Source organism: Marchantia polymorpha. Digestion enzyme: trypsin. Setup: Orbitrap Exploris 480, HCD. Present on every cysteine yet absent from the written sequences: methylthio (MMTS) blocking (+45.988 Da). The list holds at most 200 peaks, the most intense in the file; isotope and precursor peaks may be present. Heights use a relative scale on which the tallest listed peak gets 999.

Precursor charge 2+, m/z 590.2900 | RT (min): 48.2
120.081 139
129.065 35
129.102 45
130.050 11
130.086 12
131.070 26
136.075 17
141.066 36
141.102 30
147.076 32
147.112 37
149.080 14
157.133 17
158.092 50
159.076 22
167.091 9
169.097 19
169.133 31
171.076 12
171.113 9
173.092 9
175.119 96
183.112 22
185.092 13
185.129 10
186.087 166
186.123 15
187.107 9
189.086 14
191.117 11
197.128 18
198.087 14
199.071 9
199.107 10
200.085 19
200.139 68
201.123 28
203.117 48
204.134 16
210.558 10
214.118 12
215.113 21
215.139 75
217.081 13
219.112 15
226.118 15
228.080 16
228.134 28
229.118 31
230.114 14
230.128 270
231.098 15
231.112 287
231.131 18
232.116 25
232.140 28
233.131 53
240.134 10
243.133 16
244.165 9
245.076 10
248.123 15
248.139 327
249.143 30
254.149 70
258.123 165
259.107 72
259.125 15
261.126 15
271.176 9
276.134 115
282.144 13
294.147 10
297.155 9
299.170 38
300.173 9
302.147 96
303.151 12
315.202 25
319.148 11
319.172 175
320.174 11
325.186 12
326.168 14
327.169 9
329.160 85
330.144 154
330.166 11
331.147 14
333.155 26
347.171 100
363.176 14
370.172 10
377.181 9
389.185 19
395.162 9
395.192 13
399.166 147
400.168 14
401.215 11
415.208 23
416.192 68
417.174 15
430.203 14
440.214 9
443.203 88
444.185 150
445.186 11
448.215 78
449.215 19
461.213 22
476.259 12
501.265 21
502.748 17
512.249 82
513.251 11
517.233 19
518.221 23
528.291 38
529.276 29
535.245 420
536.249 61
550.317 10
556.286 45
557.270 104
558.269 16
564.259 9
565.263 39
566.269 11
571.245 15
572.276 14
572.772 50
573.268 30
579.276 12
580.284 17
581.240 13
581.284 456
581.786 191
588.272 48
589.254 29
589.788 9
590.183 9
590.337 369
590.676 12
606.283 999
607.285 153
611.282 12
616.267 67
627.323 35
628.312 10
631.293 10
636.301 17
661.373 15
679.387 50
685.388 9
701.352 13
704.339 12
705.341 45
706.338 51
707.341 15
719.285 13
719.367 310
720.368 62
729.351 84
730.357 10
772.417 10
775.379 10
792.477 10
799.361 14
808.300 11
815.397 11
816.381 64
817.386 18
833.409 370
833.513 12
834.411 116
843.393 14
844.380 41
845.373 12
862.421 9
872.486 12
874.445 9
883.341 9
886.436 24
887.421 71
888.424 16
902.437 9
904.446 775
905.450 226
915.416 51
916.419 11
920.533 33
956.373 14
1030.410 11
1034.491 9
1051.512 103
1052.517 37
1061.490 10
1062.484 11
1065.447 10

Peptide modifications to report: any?
The answer is no.

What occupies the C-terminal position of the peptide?
Arginine [R].

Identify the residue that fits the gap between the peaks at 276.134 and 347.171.
It works out to 71.037, which fits alanine (A) (residue mass 71.037).

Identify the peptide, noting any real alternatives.
QFANIASESGR
Confidence: almost certain

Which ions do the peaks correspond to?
{"606.283": "y6", "904.446": "y9", "581.284": "parent-H2O 2+", "535.245": "y5", "833.409": "y8", "248.139": "a2", "719.367": "y7", "905.450": "y9 iso1", "581.786": "parent-H2O 2+ iso1", "319.172": "y3", "186.087": "int. AN", "258.123": "b2-H2O", "330.144": "b3-NH3", "607.285": "y6 iso1", "444.185": "b4-NH3", "120.081": "immonium F", "834.411": "y8 iso1", "276.134": "b2", "557.270": "b5-NH3", "1051.512": "y10", "347.171": "b3", "175.119": "y1", "302.147": "y3-NH3", "443.203": "b4-H2O", "329.160": "b3-H2O", "448.215": "y4", "259.107": "b2-NH3", "887.421": "y9-NH3", "200.139": "int. NI-CO", "816.381": "y8-NH3", "720.368": "y7 iso1", "536.249": "y5 iso1", "158.092": "y1-NH3", "588.272": "y6-H2O", "556.286": "b5-H2O", "844.380": "b8-NH3", "299.170": "int. ANI", "1052.517": "y10 iso1", "141.066": "int. AS-H2O", "627.323": "b6-H2O", "249.143": "a2 iso1", "232.140": "y2", "228.134": "int. NI", "333.155": "int. FAN", "886.436": "y9-H2O", "518.221": "y5-NH3", "159.076": "int. AS", "461.213": "b4", "215.113": "y2-NH3", "517.233": "y5-H2O", "449.215": "y4 iso1", "817.386": "y8-NH3 iso1", "157.133": "int. IA-CO", "558.269": "b5-NH3 iso1", "888.424": "y9-NH3 iso1", "219.112": "int. FA", "259.125": "b2-H2O iso1", "430.203": "y4-H2O", "843.393": "b8-H2O", "189.086": "int. SE-CO", "331.147": "b3-NH3 iso1", "701.352": "y7-H2O", "217.081": "int. SE", "303.151": "y3-NH3 iso1", "191.117": "int. FA-CO", "330.166": "b3-H2O iso1", "320.174": "y3 iso1", "815.397": "y8-H2O", "445.186": "b4-NH3 iso1", "628.312": "b6-NH3", "185.129": "int. IA", "300.173": "int. ANI iso1", "1034.491": "y10-NH3", "199.071": "int. SE-H2O"}

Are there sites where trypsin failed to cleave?
There are none.

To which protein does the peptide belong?
Uncharacterized protein (Mp_4g15120, A0AAF6BA33), residues 701 to 711 (not unique: other genes encoding it, 1).

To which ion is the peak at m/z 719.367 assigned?
The signal at m/z 719.367 corresponds to y7, namely the last 7 residues (IASESGR), charge 1+.